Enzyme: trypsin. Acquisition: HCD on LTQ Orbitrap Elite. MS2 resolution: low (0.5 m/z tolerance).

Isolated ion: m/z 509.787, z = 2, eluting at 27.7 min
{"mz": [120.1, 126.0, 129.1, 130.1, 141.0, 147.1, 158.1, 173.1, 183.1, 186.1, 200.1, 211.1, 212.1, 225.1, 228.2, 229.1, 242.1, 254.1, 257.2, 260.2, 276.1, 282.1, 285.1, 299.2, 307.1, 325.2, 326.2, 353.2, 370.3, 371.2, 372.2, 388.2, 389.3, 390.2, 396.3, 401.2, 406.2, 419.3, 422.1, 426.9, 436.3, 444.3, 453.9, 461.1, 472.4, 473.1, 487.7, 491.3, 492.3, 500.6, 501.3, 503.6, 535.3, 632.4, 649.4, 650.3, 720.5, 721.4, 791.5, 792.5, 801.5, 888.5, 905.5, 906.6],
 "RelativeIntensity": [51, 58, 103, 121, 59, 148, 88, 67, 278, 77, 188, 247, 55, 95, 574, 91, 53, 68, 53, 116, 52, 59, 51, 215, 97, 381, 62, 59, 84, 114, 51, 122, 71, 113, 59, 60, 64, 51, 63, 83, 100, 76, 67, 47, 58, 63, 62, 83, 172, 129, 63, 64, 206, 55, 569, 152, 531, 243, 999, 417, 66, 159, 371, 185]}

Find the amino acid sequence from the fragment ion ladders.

The precursor at m/z 509.787, charge 2+, has a neutral mass of 1017.559 Da.

y series (read from the C-terminus; start 19.018, water plus a proton):
y1 147.1: +128.1 = K/Q
y2 260.2: +113.1 = L/I
y3 388.2: +128.0 = K/Q
y4 535.3: +147.1 = F
y5 649.4: +114.1 = N
y6 720.5: +71.1 = A
y7 791.5: +71.0 = A
y8 905.5: +114.0 = N
What remains between the final y ion and the whole peptide (MH+)? 113.1 = L/I

Starting from a proton (1.007), the b series reads from the N-terminus:
b2 228.2: +227.2 = tentatively A + R, or K/Q + V, or L/I + N, order unknown
b3 299.2: +71.0 = A

Matched to LNAANFQLK, 1017.561 Da calc. These steps cannot tell L from I or K from Q.

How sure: 0.99
Peak identities:
y1 147.1
y2 260.2
y3 388.2
y4 535.3
y5 649.4
y5²⁺ 325.2
y6 720.5
y7 791.5
y7²⁺ 396.3
y8 905.5
b2 228.2
b3 299.2
y1-H2O 129.1
y1-NH3 130.1
y2-H2O 242.1
y3-NH3 371.2
y5-NH3 632.4
y8-NH3 888.5
b2-NH3 211.1
b3-NH3 282.1
b4-NH3 353.2
a2 200.1
b4 or y3-H2O 370.3
precursor-H2O²⁺ 500.6
imm F 120.1
y5 13C 650.3
y6 13C 721.4
y7 13C 792.5
y8 13C 906.6